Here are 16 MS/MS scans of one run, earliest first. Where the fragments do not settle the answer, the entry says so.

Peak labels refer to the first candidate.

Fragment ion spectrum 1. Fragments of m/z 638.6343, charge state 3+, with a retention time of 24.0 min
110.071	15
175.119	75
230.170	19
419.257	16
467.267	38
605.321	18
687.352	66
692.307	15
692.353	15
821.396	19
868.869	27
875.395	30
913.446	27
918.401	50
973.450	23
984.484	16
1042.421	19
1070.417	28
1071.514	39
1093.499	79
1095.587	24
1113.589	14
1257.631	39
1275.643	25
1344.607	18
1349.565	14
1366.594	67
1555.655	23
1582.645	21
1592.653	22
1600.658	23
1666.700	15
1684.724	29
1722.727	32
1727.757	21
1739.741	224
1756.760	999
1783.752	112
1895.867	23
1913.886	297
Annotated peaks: no ion series assigned
Top candidate: unassigned

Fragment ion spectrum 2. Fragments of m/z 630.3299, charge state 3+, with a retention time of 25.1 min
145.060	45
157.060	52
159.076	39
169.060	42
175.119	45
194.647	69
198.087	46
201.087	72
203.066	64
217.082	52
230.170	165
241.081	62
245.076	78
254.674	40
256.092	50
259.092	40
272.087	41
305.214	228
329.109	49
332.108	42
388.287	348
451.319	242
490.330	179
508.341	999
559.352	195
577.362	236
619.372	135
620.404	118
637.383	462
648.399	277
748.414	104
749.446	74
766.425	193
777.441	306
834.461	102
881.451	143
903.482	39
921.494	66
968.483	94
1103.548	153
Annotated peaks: 451.319: y1+ +K(+304.21); 508.341: y2+ +G; 254.674: y2++; 637.383: y3+ +E; 766.425: y4+ +E; 881.451: y5+ +D; 968.483: y6+ +S; 490.330: b2+ +K(+304.21)G; 577.362: b3+ +S; 648.399: b4+ +A; 777.441: b5+ +E; 834.461: b6+ +G; 921.494: b7+ +S; 619.372: y3-H2O+; 748.414: y4-H2O+; 559.352: b3-H2O+; 903.482: b7-H2O+; 620.404: a4+; 749.446: a5+; 145.060: GS internal; 159.076: SA internal; 201.087: AE internal; 203.066: SD internal; 217.082: DE-CO internal; 241.081: EE-H2O internal; 245.076: DE internal; 259.092: EE internal; 332.108: SDE internal; 305.214: cleaved tag
Top candidate: K(+304.21)GSAEGSSDEEGK(+304.21) (prob. 95%)

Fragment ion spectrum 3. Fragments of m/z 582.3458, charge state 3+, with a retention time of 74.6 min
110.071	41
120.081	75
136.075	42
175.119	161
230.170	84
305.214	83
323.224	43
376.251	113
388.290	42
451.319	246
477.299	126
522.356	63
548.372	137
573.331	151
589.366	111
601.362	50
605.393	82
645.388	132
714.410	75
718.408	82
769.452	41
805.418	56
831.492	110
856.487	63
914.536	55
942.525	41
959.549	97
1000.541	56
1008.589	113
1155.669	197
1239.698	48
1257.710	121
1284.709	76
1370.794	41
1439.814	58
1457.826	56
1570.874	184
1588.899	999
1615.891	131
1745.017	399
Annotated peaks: 175.119: y1+ +R; 589.366: y5+; 718.408: y6+ +E; 831.492: y7+ +L; 959.549: y8+ +Q; 1155.669: y10+ +PV; 1284.709: y11+ +E; 914.536: b5+; 1257.710: b8+ +LET; 1370.794: b9+ +L; 1457.826: b10+ +S; 942.525: y8-NH3+; 573.331: b2-NH3+; 769.452: b4-NH3+; 1239.698: b8-H2O+; 1439.814: b10-H2O+; 1745.017: precursor+; 305.214: cleaved tag
Top candidate: (+304.21)-REPVQLETLSIR (prob. 99%)

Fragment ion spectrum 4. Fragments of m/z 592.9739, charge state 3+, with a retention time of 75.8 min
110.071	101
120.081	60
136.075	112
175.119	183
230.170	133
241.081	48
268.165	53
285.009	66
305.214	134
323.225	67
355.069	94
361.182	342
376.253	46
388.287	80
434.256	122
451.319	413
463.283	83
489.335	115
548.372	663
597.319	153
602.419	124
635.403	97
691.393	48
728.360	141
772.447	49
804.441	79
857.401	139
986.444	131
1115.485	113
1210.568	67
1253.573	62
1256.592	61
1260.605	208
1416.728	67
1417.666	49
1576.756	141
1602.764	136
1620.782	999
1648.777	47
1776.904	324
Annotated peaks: 175.119: y1+ +R; 361.182: y3+ +GE; 691.393: b4+; 1416.728: b11+; 1253.573: y12-NH3+; 772.447: b5-H2O+; 1776.904: precursor+; 120.081: imm(F); 305.214: cleaved tag
Top candidate: (+304.21)-TTPSVVAFTADGER + a sodium ion in place of a proton (+21.982 Da) (site open) (prob. 35%); something else (prob. 65%)

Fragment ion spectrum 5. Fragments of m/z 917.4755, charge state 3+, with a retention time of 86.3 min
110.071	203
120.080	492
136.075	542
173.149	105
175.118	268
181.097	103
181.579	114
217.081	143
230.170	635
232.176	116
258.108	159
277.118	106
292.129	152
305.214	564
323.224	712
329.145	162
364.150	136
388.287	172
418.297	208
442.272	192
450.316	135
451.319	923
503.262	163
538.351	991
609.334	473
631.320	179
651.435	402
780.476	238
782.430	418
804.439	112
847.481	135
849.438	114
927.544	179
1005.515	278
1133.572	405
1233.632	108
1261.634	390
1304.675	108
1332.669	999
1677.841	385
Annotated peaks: 451.319: y1+ +K(+304.21); 538.351: y2+ +S; 651.435: y3+ +I; 780.476: y4+ +E; 927.544: y5+ +F; 804.439: b5+; 1005.515: b7+ +NS; 1133.572: b8+ +Q; 1261.634: b9+ +Q; 1332.669: b10+ +A; 1233.632: a9+; 1304.675: a10+; 258.108: QE internal; 277.118: FE internal; 292.129: YQ internal; 329.145: QEA internal; 120.080: imm(F); 136.075: imm(Y); 305.214: cleaved tag
Top candidate: (+304.21)-Q(-17.03)TTVSNSQQAYQEAFEISK(+304.21) (prob. 50%); (+304.21)-QTTVSN(-17.03)SQQAYQEAFEISK(+304.21) (prob. 20%); something else (prob. 30%)

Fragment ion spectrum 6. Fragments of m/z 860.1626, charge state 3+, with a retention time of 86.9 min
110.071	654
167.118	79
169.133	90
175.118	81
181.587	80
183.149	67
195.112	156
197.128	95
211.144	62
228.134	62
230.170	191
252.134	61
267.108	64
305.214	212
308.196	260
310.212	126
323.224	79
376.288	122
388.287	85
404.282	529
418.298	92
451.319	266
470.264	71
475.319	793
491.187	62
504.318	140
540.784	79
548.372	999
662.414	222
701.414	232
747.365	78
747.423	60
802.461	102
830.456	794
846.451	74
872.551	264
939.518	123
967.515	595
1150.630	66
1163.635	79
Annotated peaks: 451.319: y1+ +K(+304.21); 548.372: y2+ +P; 662.414: y3+ +N; 872.551: y5+ +PL; 404.282: b1+ +(+304.21)-V; 475.319: b2+ +A; 701.414: b4+ +PE; 830.456: b5+ +E; 967.515: b6+ +H; 540.784: b7++ +P(+15.99); 376.288: a1+; 802.461: a5+; 939.518: a6+; 183.149: PL-CO internal; 211.144: PL internal; 228.134: LN internal; 267.108: EH internal; 110.071: imm(H); 305.214: cleaved tag
Top candidate: (+304.21)-VAPEEHP(+15.99)VLLTEAPLNPK(+304.21) (prob. 65%); something else (prob. 35%)

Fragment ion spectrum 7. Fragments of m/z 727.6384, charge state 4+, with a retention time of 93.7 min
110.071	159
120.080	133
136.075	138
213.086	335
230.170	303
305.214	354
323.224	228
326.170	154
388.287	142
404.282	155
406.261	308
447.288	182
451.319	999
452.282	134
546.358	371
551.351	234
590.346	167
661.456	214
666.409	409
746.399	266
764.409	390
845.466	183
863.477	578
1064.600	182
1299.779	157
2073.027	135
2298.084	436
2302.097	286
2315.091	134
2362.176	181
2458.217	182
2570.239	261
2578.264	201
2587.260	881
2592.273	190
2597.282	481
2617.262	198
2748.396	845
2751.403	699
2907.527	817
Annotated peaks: 451.319: y1+ +K(+304.21); 1064.600: y6+; 2362.176: y19+; 447.288: b2+ +(+304.21)-AA; 546.358: b3+ +V; 2907.527: precursor+; 136.075: imm(Y); 305.214: cleaved tag
Top candidate: (+304.21)-AAVPSGASTGIYEALELRDNDK(+304.21) with a sodium ion in place of a proton (+21.982 Da) (unlocalised) (prob. 40%); something else (prob. 60%)

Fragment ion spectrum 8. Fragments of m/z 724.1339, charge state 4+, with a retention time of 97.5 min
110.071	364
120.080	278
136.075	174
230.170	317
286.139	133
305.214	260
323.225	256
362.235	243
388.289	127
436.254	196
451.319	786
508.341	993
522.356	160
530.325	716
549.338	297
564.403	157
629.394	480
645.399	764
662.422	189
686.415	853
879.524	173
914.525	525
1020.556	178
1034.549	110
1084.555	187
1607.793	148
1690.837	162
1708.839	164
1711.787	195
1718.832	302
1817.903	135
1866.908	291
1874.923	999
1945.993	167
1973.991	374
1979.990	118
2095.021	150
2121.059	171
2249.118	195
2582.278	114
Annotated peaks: no ion series assigned
Top candidate: no reliable match

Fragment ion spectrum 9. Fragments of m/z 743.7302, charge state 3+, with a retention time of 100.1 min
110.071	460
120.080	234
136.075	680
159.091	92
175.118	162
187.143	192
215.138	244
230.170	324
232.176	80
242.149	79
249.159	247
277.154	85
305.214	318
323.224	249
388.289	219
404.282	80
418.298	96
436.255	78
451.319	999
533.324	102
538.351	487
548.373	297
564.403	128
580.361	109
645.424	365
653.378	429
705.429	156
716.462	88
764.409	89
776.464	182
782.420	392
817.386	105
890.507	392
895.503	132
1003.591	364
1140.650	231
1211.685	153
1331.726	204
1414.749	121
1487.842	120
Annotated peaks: 451.319: y1+ +K(+304.21); 538.351: y2+ +S; 653.378: y3+ +D; 782.420: y4+ +E; 895.503: y5+ +L; 215.138: b2+ +TL; 817.386: b8+; 764.409: y4-H2O+; 187.143: a2+; 242.149: LAG internal; 136.075: imm(Y); 305.214: cleaved tag
Top candidate: TLLQGSGC(+57.02)LAGIYLEDSK(+304.21) (prob. 90%)

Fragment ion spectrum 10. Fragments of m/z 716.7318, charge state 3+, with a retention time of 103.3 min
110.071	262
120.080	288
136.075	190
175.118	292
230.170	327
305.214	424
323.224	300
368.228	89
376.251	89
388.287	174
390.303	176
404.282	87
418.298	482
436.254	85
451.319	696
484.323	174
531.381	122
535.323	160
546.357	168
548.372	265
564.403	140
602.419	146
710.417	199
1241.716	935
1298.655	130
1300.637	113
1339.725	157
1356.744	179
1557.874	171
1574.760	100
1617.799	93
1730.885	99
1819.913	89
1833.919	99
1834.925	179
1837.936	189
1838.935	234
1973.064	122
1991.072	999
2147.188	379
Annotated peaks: 451.319: y1+ +K(+304.21); 1300.637: y9+; 1617.799: y12+ +AFV; 1730.885: y13+ +I; 418.298: b1+ +(+304.21)-I; 531.381: b2+ +I; 602.419: b3+ +A; 390.303: a1+; 120.080: imm(F); 305.214: cleaved tag
Top candidate: (+304.21)-IIAFVGSPVEDNEK(+304.21) with a sodium ion in place of a proton (+21.982 Da); the site is not settled (prob. 40%); something else (prob. 60%)

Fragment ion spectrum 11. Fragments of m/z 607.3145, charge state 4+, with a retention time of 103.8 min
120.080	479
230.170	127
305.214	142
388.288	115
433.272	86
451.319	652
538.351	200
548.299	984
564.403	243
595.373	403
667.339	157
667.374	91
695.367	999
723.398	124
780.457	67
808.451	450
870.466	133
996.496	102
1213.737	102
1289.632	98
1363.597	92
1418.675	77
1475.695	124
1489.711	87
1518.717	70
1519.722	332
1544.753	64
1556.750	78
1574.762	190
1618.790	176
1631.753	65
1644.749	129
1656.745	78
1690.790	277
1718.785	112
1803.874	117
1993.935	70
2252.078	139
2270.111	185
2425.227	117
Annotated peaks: 451.319: y1+ +K(+304.21); 538.351: y2+ +S; 595.373: y3+ +G; 1289.632: y10+; 1418.675: y11+ +E; 1519.722: y12+ +T; 1618.790: y13+ +V; 433.272: b2+ +(+304.21)-GA; 548.299: b3+ +D; 695.367: b4+ +F; 808.451: b5+ +L; 1631.753: b13+; 1718.785: b14+ +S; 667.374: a4+; 780.457: a5+; 1690.790: a14+; 120.080: imm(F); 305.214: cleaved tag
Top candidate: (+304.21)-GADFLVTEVENGGSLGSK(+304.21) with a calcium ion in place of two protons (+37.947 Da) (unlocalised) (prob. 90%)

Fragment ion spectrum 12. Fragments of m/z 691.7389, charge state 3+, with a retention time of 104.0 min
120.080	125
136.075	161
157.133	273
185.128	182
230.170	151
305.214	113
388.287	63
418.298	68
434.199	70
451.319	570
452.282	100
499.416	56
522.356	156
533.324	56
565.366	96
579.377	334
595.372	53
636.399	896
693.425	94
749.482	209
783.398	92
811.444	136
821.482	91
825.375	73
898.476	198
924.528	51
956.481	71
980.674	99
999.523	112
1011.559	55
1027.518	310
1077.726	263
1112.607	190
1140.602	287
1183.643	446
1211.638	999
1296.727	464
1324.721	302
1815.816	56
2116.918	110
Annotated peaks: 451.319: y1+ +K(+304.21); 522.356: y2+ +A; 579.377: y3+ +G; 636.399: y4+ +G; 749.482: y5+ +L; 185.128: b2+ +AL; 783.398: b7+; 1027.518: b9+ +PF; 1140.602: b10+ +L; 1211.638: b11+ +A; 1324.721: b12+ +I; 157.133: a2+; 999.523: a9+; 1112.607: a10+; 1183.643: a11+; 1296.727: a12+; 120.080: imm(F); 305.214: cleaved tag
Top candidate: ALESPERPFLAILGGAK(+304.21) (prob. 99%)

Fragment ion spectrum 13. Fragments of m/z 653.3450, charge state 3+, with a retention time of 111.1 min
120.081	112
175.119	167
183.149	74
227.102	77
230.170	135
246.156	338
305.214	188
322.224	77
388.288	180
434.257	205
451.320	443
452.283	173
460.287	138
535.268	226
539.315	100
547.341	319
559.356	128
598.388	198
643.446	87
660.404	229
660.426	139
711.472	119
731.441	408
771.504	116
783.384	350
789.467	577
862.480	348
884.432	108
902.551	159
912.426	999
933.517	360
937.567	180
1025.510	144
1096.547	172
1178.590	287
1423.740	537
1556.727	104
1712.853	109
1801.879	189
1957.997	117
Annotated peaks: 175.119: y1+ +R; 460.287: y4+ +TAL; 559.356: y5+ +V; 660.404: y6+ +T; 731.441: y7+ +A; 862.480: y8+ +M; 933.517: y9+ +A; 452.283: b1+ +(+304.21)-F; 539.315: b2+ +S; 783.384: b4+ +N(+0.98)E; 912.426: b5+ +E; 1025.510: b6+ +I; 1096.547: b7+ +A; 884.432: a5+; 120.081: imm(F); 305.214: cleaved tag
Top candidate: (+304.21)-FSN(+0.98)EEIAMATVTALR (prob. 95%)

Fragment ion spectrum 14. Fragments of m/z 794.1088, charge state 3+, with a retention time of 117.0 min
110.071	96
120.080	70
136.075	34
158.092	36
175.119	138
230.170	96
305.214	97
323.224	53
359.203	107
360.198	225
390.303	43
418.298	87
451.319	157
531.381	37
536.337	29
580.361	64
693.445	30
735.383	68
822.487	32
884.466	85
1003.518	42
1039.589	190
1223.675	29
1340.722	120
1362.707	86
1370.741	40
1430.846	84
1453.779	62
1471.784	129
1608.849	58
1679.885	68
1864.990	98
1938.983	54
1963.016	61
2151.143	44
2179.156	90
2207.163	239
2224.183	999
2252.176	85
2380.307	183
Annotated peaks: 175.119: y1+ +R; 360.198: y3+ +NA; 1340.722: y12+; 1963.016: y18+; 418.298: b1+ +(+304.21)-I; 531.381: b2+ +L; 158.092: y1-NH3+; 390.303: a1+; 2380.307: precursor+; 305.214: cleaved tag
Top candidate: (+304.21)-ILTATVDNANVLLQIDNAR with a sodium ion in place of a proton (+21.982 Da) (unlocalised) (prob. 40%); something else (prob. 60%)

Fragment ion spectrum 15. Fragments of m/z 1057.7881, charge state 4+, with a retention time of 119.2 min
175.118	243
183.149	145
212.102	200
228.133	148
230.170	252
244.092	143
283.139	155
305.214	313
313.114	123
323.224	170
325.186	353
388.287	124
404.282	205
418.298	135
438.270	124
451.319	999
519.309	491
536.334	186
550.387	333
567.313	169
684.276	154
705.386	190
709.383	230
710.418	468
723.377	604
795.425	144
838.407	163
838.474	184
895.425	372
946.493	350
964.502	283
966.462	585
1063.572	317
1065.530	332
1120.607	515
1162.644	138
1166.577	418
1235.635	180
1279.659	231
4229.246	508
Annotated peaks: 451.319: y1+ +K(+304.21); 550.387: y2+ +V; 710.418: y3+ +C(+57.02); 838.474: y4+ +Q; 1120.607: y7+ +PNA; 1235.635: y8+ +D; 283.139: b4-H2O+; 684.276: b8-H2O+; 325.186: PLN internal; 438.270: PLNL internal; 567.313: PLNLE internal; 305.214: cleaved tag
Top candidate: SGGVC(+57.02)GPSPPC(+57.02)ITTVSVNESLLTPLNLEIDPNAQC(+57.02)VK(+304.21) (prob. 60%); something else (prob. 40%)

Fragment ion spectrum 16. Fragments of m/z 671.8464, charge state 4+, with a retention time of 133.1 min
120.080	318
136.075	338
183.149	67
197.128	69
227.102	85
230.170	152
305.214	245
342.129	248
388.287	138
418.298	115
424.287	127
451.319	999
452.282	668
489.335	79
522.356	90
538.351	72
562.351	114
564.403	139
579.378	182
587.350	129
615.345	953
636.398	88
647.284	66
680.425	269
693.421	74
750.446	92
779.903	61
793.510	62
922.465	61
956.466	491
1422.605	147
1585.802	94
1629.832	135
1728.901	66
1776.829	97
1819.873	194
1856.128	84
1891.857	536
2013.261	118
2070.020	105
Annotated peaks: 451.319: y1+ +K(+304.21); 579.378: y2+ +Q; 680.425: y3+ +T; 793.510: y4+ +I; 779.903: y10++; 1629.832: y11+ +A; 1728.901: y12+ +V; 922.465: y13++ +D; 2070.020: y15+ +PE; 452.282: b1+ +(+304.21)-F; 615.345: b2+ +Y; 956.466: b5+ +PED; 1422.605: b9+; 1776.829: b12+ +LIQ; 1891.857: b13+ +D; 562.351: y2-NH3+; 424.287: a1+; 587.350: a2+; 227.102: PE internal; 342.129: PED internal; 120.080: imm(F); 136.075: imm(Y); 305.214: cleaved tag
Top candidate: (+304.21)-FYPEDVAEELIQDITQK(+304.21), carrying a calcium ion in place of two protons (+37.947 Da) at an undetermined site (prob. 90%)

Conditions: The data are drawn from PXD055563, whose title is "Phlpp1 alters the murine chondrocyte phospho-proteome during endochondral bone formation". The sample was obtained from Mus musculus. Recorded for this sample: material: chondrocytes; extract: total protein (unenriched); fraction: 01. Digestion protease: trypsin. MS instrument: Orbitrap Fusion Lumos.